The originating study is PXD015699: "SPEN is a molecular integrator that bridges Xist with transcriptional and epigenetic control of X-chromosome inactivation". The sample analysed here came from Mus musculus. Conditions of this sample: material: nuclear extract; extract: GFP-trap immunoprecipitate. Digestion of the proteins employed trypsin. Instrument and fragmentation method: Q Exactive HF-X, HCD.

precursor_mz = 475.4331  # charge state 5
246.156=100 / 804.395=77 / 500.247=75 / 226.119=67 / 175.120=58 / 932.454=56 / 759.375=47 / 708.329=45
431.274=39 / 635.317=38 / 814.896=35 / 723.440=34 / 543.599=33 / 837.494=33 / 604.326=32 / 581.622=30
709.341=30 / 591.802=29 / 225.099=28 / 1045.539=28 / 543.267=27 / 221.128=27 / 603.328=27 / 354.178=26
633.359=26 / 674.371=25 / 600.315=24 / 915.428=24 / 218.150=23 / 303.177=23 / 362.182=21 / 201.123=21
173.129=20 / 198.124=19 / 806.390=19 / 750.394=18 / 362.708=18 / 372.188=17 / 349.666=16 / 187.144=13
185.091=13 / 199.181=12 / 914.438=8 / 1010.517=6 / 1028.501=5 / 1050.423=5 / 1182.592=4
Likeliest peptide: NKEQMPQTFSHLQGSNDKQR, secure
Theoretical neutral mass: 2372.1291 Da
Error: -0.0 ppm
Cleavages seen: 12 of 19
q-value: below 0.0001
Protein match: Methylcytosine dioxygenase TET2 (Tet2, Q4JK59)
Neutral mass: 2372.129 Da
Fragment annotation:
y1+ 175.120
y2+ 303.177
y3+ 431.274
y7+ 804.395
y8+ 932.454
y9+ 1045.539
y10+ 1182.592
y10++ 591.802
y11++ 635.317
y13++ 759.375
y15+++ 581.622
b3+ 372.188
b4+ 500.247
y8-NH3+ 915.428
y9-NH3+ 1028.501
y14-NH3++ 814.896
b2-NH3+ 226.119
b3-H2O+ 354.178
internal SH 225.099